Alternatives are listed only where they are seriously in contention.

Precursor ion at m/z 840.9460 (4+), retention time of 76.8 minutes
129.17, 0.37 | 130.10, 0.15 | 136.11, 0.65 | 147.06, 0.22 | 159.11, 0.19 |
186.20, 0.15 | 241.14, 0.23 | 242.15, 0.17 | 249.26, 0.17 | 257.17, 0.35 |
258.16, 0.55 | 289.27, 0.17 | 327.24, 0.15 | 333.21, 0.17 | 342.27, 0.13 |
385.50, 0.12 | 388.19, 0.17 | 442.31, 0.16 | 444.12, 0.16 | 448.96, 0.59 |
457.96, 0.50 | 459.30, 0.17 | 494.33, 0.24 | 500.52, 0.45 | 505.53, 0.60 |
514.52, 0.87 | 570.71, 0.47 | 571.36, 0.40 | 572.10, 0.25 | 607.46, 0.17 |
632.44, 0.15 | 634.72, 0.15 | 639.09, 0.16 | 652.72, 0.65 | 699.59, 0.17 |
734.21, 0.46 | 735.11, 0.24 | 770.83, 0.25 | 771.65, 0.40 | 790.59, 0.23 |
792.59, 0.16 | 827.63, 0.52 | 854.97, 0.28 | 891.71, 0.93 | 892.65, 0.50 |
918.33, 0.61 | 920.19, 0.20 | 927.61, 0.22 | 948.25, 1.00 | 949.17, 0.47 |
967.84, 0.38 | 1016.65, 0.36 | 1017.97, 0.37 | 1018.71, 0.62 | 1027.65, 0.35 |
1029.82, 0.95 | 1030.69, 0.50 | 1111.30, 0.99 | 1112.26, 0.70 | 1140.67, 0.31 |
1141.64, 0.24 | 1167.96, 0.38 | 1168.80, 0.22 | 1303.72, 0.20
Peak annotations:
136.11	imm. Y
147.06	y1+
289.27	y3+
457.96	b8++
494.33	b4+
514.52	b9++ or y14+++
607.46	b5+
632.44	y6+
652.72	b11++
734.21	b12++
770.83	y14++
790.59	b13++
827.63	y15++ or b7+
891.71	y16++
948.25	y17++
1027.65	b9+
1029.82	y18++
1111.30	y19++
1140.67	b10+
1141.64	b10+ 13C
1167.96	y20++
1303.72	b11+
Matches:
1. VRTHLYGSLLYYLQIAQRPDEPDTLEAAK (near certain)
Formula: C152H238N40O46
Precursor error: +1.0 ppm
Share of listed intensity explained: 45%
Backbone bonds with an ion: 12 of 28
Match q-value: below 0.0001
Protein: Nuclear pore complex protein Nup205 (NUP205, Q92621)
Species: Homo sapiens
Order taken from the database: V1-H4, Y6-S8, Q14-I15, A16-D23, T24-E26

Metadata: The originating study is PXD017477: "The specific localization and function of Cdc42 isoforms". Sampled organism(s): Homo sapiens. Experimental condition: strain: HEK; material: cell lysate; extract: GFP-Trap immunoprecipitation, on-bead trypsin/LysC digest; time: 2 days after transfection. The proteins underwent trypsin digestion. Acquired on Orbitrap Fusion with HCD. Fragment m/z values are accurate only to about 0.5.